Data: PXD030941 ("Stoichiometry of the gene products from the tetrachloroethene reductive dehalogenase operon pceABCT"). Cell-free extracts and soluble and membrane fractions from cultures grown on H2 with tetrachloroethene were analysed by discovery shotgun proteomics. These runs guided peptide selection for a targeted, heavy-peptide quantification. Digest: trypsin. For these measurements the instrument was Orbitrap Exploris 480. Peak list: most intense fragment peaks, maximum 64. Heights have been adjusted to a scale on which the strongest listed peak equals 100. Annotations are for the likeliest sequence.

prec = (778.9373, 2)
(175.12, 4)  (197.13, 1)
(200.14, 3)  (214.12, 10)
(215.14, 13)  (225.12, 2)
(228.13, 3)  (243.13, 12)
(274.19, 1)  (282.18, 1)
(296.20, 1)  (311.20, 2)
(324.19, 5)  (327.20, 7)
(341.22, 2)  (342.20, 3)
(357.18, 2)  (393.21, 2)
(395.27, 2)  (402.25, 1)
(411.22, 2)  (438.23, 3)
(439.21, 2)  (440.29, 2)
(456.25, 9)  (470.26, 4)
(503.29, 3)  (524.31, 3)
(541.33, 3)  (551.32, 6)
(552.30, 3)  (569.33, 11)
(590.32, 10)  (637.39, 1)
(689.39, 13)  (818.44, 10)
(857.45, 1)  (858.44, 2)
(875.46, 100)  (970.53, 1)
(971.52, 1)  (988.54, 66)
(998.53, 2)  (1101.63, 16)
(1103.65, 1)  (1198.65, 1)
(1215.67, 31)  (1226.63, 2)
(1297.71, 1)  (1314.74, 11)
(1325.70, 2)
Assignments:
175.12  y1
200.14  int(NL-CO)
214.12  int(VN)
215.14  a2
225.12  b2-H2O
228.13  int(NL)
243.13  b2
274.19  y2
324.19  b3-H2O
327.20  int(IVN)
341.22  int(NLI)
342.20  b3
402.25  y3
438.23  y8^2
439.21  b4-NH3
440.29  int(IVNL)
456.25  b4
503.29  y4
541.33  a5
551.32  y10^2
552.30  b5-NH3
569.33  b5
590.32  y5
689.39  y6
818.44  y7
857.45  y8-H2O
875.46  y8
970.53  y9-H2O
971.52  y9-NH3
988.54  y9
1101.63  y10
1198.65  y11-NH3
1215.67  y11
1297.71  y12-NH3
1314.74  y12
First choice: EIVNLIGEVSTQVR [firm, 99%]
Molecular formula: C67H117N19O23; Monoisotopic mass: 1555.8570 Da; Precursor error: +2.0 ppm; Intensity explained: 92%; Bond coverage: 12 of 13; Precursor neutral mass: 1555.860 Da; Residues whose order the peaks leave open: E1-I2